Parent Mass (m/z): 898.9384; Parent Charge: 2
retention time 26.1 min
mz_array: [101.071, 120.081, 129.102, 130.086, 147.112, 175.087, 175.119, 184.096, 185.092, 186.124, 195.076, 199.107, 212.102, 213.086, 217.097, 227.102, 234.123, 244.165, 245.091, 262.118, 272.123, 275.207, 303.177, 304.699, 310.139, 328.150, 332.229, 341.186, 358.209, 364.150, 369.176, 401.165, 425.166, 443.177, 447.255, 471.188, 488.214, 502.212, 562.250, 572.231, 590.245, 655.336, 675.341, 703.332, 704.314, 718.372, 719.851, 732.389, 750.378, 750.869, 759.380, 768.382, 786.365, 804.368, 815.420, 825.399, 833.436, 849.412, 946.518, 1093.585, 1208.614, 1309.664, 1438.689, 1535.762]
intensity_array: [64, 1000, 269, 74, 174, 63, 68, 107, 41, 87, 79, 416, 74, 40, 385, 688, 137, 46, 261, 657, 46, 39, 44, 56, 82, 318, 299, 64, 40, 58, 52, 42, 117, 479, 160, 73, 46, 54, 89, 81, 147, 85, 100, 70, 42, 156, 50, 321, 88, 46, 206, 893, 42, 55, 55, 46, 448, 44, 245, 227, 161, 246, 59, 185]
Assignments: y1 +K (147.11); y2 +K (275.21); y3 +G (332.23); y4 +D (447.26); y6 +GK[Succinyl] (732.39); y7 +T (833.44); y8 +L (946.52); y9 +F (1093.59); y10 +D (1208.61); y11 +T (1309.66); y11++ (655.34); y12++ +E (719.85); y13 +P (1535.76); y13++ (768.38); y14++ +N (825.40); b2 +FN (262.12); b4 +PE (488.21); y1-H2O (129.10); y1-NH3 (130.09); y7-H2O (815.42); y13-H2O++ (759.38); b2-NH3 (245.09); b4-NH3 (471.19); b5-NH3 (572.23); a2 (234.12); int. GK (186.12); int. PE-CO (199.11); int. NP (212.10); int. PE (227.10); int. PET-H2O (310.14); int. PET (328.15); int. TDF (364.15); int. GK[Succinyl]D (401.17); int. PETD (443.18); int. TGK[Succinyl]D (502.21); int. PETDF (590.25); int. PETDFL (703.33); imm F (120.08)
Plausible peptides:
1) FNPETDFLTGK[Succinyl]DGKK (99%)
Explained intensity: 81%; Cleavages seen: 13 of 14; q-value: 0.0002; Protein match: Aconitate hydratase, mitochondrial (Aco2, Q99KI0); Protein positions: 507-521; Taxon: Mus musculus; Measured neutral mass: 1795.862 Da

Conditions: This one is from Mus musculus. Sample conditions: strain: C57BL/6; material: brain tissue; treatment: sham (saline injection); time: 3 days after surgery; extract: succinyllysine-enriched peptides. Cleavage enzyme: trypsin. For these measurements the instrument was Q Exactive HF and fragmentation was done by HCD.